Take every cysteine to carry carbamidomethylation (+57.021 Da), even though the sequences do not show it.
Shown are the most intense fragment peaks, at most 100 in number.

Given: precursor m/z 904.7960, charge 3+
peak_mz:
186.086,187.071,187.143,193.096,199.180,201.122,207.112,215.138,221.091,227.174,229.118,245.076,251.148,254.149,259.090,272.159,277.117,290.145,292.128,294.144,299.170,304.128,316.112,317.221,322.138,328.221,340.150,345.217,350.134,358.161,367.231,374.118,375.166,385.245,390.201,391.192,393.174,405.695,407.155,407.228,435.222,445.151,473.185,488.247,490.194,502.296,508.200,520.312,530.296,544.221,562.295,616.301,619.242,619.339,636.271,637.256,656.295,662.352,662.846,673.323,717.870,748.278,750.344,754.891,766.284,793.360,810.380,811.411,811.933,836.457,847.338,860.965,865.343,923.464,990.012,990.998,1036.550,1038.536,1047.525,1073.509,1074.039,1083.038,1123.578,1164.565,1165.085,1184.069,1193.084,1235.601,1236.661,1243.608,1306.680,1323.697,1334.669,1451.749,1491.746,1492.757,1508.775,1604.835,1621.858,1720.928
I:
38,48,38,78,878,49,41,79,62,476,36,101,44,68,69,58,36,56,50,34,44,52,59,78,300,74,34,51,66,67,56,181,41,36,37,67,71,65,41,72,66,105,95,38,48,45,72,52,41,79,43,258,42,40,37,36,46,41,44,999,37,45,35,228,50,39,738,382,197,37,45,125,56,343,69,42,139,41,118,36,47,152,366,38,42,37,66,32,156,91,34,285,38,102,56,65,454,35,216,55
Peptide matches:
1. LLTGYADEEVLGQSLSLLHGPQTDR	near certain, 99%
Precursor mass error: -3.9 ppm
Backbone bonds with an ion: 20 of 24
Order not fixed by the main ion series: P21-Q22, D24-R25
Peak annotations:
- int. GQ, 186.09
- int. AD, 187.07
- int. LT-CO, 187.14
- int. GY-CO, 193.10
- a2, 199.18
- int. SL, 201.12
- int. LT, 215.14
- int. GY, 221.09
- b2, 227.17
- int. EV, 229.12
- int. DE, 245.08
- int. LH, 251.15
- int. LTG-H2O, 254.15
- int. EE, 259.09
- int. LTG, 272.16
- y2, 290.15
- int. GYA, 292.13
- int. LGQ, 299.17
- int. TGY-H2O, 304.13
- int. ADE, 316.11
- int. TGY, 322.14
- b3, 328.22
- int. EEV-H2O, 340.15
- int. YAD, 350.13
- int. EEV, 358.16
- b4-H2O, 367.23
- int. DEE, 374.12
- b4, 385.25
- y3, 391.19
- int. TGYA, 393.17
- y7++, 405.70
- int. GYAD, 407.16
- int. LTGY, 435.22
- int. DEEV, 473.19
- b5-H2O, 530.30
- y10++, 562.30
- y5, 616.30
- b6, 619.34
- y6-NH3, 656.30
- y12++, 662.35
- y6, 673.32
- y13-NH3++, 717.87
- y14++, 754.89
- y7-NH3, 793.36
- y7, 810.38
- y16++, 860.97
- y8, 923.46
- y18++, 990.01
- y9, 1036.55
- y19++, 1047.53
- b10-H2O, 1073.51
- y20-H2O++, 1074.04
- y20++, 1083.04
- y10, 1123.58
- y21++, 1164.57
- y22-H2O++, 1184.07
- y22++, 1193.08
- y11, 1236.66
- y23++, 1243.61
- y12-NH3, 1306.68
- y12, 1323.70
- y13, 1451.75
- y14-NH3, 1491.75
- y14-NH3 M+1, 1492.76
- y14, 1508.78
- y15-NH3, 1604.84
- y15, 1621.86
- y16, 1720.93

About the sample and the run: Derived from Nitrospira moscoviensis. Sample details: run type: fraction series; strain: M-1; genome: NZ_CP011801.1; material: cells; medium: NOB mineral salts medium with nitrite; setting: membrane bioreactor, steady state; extract: soluble protein fraction, high pH reversed-phase fractionated; fraction: high pH fraction 6. The digesting enzyme was trypsin. The spectra were recorded on Q Exactive.